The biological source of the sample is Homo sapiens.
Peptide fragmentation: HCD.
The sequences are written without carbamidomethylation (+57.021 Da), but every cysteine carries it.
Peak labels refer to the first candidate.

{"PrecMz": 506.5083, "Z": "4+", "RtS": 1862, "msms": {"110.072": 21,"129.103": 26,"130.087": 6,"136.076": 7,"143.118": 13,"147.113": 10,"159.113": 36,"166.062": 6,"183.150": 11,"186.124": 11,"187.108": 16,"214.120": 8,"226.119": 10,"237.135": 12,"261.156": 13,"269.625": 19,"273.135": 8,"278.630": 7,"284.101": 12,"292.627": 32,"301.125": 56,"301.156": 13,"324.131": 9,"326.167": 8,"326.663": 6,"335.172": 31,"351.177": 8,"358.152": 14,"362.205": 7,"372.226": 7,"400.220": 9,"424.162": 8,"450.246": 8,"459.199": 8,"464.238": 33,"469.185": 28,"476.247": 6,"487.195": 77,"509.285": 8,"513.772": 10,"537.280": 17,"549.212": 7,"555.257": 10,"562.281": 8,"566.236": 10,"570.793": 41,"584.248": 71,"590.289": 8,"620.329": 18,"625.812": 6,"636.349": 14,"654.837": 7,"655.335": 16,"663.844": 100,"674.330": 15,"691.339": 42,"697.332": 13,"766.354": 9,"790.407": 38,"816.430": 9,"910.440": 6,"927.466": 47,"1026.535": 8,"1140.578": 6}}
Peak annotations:
147.113,y1 +K
261.156,y2 +N
362.205,y3 +T
476.247,y4 +N
590.289,y5 +N
691.339,y6 +T
790.407,y7 +V
927.466,y8 +H
464.238,y8^2
1026.535,y9 +V
513.772,y9^2
1140.578,y10 +N
570.793,y10^2
620.329,y11^2 +V
663.844,y12^2 +S
358.152,b3 +YHG
487.195,b4 +E
584.248,b5 +P
292.627,b5^2
697.332,b6 +I
129.103,y1-18
130.087,y1-17
910.440,y8-17
562.281,y10-17^2
654.837,y12-18^2
655.335,y12-17^2
469.185,b4-18
566.236,b5-18
766.354,b7-18
273.135,a2
459.199,a4
159.113,int. SV-28
186.124,int. VN-28
187.108,int. SV
214.120,int. VN
237.135,int. VH
324.131,int. HGE
351.177,int. NVH
400.220,int. SVNV
450.246,int. VNVH
110.072,H immonium
136.076,Y immonium
Hits:
#1 YHGEPISVNVHVTNNTNK, 99%
Mods: none; Error: +6.0 ppm; Bonds covered: 15 of 17; Source protein: Beta-arrestin-1 (ARRB1, P49407); Species: Homo sapiens; Residues whose order the peaks leave open: Y1-G3